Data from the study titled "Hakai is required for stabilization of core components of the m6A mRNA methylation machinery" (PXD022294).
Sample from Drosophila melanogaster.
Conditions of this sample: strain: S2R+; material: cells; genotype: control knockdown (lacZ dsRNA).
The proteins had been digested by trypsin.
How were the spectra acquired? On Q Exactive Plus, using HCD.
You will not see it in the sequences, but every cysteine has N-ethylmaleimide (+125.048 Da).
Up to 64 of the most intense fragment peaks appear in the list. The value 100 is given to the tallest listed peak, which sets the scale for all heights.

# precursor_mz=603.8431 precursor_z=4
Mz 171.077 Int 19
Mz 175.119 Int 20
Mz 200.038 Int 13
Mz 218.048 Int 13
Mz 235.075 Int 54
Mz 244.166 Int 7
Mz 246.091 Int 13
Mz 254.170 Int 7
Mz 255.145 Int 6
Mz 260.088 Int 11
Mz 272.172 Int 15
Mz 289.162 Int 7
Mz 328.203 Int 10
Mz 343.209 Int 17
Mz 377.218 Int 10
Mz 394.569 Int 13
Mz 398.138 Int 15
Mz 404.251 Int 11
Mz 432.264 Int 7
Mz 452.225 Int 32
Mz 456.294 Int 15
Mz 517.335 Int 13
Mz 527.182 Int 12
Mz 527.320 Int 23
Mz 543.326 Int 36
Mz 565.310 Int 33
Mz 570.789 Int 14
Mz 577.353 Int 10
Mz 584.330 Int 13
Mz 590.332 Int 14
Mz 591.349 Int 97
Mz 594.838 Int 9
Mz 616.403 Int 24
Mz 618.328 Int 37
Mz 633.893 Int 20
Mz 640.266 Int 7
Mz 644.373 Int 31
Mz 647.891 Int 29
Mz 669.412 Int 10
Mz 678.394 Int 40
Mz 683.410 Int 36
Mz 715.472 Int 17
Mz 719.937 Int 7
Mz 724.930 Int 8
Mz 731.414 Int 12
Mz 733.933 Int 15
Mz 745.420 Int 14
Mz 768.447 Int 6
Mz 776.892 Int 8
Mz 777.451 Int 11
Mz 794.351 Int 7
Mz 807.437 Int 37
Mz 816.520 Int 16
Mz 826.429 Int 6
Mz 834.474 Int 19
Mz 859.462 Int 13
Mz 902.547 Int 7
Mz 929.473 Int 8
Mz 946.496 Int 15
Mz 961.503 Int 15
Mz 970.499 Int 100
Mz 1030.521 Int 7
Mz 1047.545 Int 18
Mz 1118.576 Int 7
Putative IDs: {"IRRPAPPPPAQLATSNTTSLAPR": 0.99}
PTMs: none | Mass error: +1.5 ppm | Explained intensity: 44% | Bond coverage: 14 of 22 | Residues whose order the peaks leave open: I1-P9
Peak assignments:
- y1, 175.119
- y2-NH3, 255.145
- y2, 272.172
- b9³⁺, 328.203
- y3, 343.209
- b11³⁺, 394.569
- b12³⁺, 432.264
- y4, 456.294
- b10²⁺, 527.320
- y5, 543.326
- b5-NH3, 577.353
- b17³⁺, 590.332
- b11²⁺, 591.349
- y6, 644.373
- b12²⁺, 647.891
- b13²⁺, 683.410
- b14-H2O²⁺, 724.930
- b14²⁺, 733.933
- y7, 745.420
- b15-H2O²⁺, 768.447
- b15²⁺, 777.451
- b16²⁺, 834.474
- y8, 859.462
- y9-NH3, 929.473
- y9, 946.496
- y10-NH3, 1030.521
- y10, 1047.545
- y11, 1118.576
Likely also present: SM[Oxidation]YELIYNR (2+, m/z 602.79): b2 235.075, y2 289.162, b3 398.138, y3 452.225, b4 527.182, y4 565.310, b5 640.266, y5 678.394, y6 807.437, y7 970.499